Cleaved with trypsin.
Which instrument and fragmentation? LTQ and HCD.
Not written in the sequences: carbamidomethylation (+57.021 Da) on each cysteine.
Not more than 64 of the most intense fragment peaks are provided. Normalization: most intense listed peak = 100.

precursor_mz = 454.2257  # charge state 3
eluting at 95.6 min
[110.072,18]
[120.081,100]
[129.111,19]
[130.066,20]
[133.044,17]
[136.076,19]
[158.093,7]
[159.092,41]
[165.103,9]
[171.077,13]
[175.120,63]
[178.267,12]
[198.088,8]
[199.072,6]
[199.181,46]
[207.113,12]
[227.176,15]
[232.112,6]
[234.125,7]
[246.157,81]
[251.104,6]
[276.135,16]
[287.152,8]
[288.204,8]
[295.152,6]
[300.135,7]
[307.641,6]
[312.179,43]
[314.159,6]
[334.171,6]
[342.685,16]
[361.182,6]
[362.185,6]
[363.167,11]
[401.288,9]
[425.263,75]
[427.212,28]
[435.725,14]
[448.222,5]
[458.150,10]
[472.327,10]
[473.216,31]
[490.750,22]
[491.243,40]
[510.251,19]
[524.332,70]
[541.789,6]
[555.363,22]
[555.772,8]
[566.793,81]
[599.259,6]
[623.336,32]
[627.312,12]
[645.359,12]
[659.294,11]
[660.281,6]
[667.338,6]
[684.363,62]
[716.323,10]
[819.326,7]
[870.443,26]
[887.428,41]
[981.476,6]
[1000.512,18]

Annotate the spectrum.
* 175.120 = y1 +R
* 312.179 = y2 +H
* 425.263 = y3 +L
* 524.332 = y4 +V
* 684.363 = y5 +C
* 342.685 = y5++
* 870.443 = y6 +W
* 435.725 = y6++
* 363.167 = b3 +QSF
* 158.093 = y1-NH3
* 295.152 = y2-NH3
* 667.338 = y5-NH3
* 334.171 = y5-NH3++
* 427.212 = y6-NH3++
* 981.476 = y7-NH3
* 491.243 = y7-NH3++
* 198.088 = b2-H2O
* 199.072 = b2-NH3
* 473.216 = b4-H2O
* 659.294 = b5-H2O
* 660.281 = b5-NH3
* 819.326 = b6-H2O
* 448.222 = parent-H2O+++
* 276.135 = internal FQ
* 510.251 = internal CVLH
* 110.072 = immonium H
* 120.081 = immonium F
* 133.044 = immonium C(cam)
* 159.092 = immonium W

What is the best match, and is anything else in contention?
* QSFQWCVLHR - 99%

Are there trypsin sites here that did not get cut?
No missed sites.

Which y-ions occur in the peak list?
y1, y2, y3, y4, y5 and y6.